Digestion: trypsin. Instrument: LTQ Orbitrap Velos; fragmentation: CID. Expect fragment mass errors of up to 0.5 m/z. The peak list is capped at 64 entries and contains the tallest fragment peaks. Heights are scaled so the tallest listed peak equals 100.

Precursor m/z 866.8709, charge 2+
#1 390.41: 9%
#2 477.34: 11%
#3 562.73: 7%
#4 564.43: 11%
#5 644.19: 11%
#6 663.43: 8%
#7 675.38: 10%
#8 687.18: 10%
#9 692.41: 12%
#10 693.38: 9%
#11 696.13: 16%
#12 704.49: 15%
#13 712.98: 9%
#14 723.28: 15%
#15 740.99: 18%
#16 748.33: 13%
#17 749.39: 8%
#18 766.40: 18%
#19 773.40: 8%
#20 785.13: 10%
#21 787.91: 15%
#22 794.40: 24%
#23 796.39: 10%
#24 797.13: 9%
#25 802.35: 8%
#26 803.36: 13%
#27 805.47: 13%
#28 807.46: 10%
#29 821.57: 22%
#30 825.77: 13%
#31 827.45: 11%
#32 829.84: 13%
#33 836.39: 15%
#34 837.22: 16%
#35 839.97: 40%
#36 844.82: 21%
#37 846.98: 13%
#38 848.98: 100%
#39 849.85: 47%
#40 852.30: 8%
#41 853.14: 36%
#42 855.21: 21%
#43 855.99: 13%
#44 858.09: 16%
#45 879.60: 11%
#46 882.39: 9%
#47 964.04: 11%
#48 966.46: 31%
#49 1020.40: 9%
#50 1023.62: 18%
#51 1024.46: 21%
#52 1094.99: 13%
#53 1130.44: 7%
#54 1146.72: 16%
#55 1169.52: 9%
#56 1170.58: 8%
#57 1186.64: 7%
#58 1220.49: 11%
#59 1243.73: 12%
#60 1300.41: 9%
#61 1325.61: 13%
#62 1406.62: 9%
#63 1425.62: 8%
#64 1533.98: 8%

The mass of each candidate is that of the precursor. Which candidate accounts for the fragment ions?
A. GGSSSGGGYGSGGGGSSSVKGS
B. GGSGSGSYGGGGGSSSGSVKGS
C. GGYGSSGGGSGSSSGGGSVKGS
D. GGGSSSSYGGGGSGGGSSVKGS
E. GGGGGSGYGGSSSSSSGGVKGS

A: GGSSSGGGYGSGGGGSSSVKGS.

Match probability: 0.99
Labelled peaks:
y4: 390.41
y5: 477.34
y6: 564.43
y11: 879.60
y12: 966.46
y13: 1023.62
y14: 1186.64
y15: 1243.73
y16: 1300.41
y19^2: 766.40
b16: 1169.52
y9-NH3: 748.33
b9-H2O: 692.41
b11-H2O: 836.39
b18-H2O: 1325.61
b19-NH3: 1425.62
y10-NH3 or b21-H2O^2: 805.47
precursor-H2O^2: 858.09
b16 13C: 1170.58